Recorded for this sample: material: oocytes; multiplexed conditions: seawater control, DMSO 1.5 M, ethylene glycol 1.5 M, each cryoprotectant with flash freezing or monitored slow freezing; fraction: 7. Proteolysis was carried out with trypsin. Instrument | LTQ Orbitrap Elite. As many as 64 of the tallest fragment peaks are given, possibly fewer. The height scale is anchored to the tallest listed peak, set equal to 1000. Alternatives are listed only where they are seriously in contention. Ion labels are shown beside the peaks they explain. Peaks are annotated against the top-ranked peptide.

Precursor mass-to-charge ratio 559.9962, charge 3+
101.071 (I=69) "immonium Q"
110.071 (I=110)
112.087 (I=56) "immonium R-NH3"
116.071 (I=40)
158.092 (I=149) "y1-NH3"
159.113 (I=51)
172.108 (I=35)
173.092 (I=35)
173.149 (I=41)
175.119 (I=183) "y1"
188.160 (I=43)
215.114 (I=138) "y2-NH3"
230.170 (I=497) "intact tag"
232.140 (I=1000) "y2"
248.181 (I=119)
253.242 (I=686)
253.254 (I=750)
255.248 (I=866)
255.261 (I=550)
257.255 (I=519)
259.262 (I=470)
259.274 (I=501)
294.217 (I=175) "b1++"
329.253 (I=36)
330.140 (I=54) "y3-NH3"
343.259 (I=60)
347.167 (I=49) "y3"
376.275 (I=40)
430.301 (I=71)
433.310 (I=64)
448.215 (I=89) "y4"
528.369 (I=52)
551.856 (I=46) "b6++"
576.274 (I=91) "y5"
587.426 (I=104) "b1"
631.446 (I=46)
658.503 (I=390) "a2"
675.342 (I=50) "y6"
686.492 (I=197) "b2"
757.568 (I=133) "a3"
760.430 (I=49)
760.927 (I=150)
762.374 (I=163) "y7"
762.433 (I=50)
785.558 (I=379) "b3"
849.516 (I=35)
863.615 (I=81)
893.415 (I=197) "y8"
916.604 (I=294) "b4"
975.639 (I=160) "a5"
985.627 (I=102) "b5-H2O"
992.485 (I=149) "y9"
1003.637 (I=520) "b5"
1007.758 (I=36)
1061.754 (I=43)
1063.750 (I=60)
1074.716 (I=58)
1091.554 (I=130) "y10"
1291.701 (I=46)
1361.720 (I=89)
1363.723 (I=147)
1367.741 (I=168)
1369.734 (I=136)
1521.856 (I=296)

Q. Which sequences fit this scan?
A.
1. (tmt)-K(tmt)VVMSVQTDGR (high)

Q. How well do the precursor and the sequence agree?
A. theoretical_mz=559.9956; error=+1.1 ppm.

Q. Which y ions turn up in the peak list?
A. y1, y2, y3, y4, y5, y6, y7, y8, y9 and y10.

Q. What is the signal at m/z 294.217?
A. m/z 294.217 is labelled b1++, which refers to the first residue (K), charge 2+.

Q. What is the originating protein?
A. Low-density lipoprotein receptor-related protein 4 (MGAL_10B090227, A0A8B6H8C3), residues 768 to 778 (shared; other genes: 1).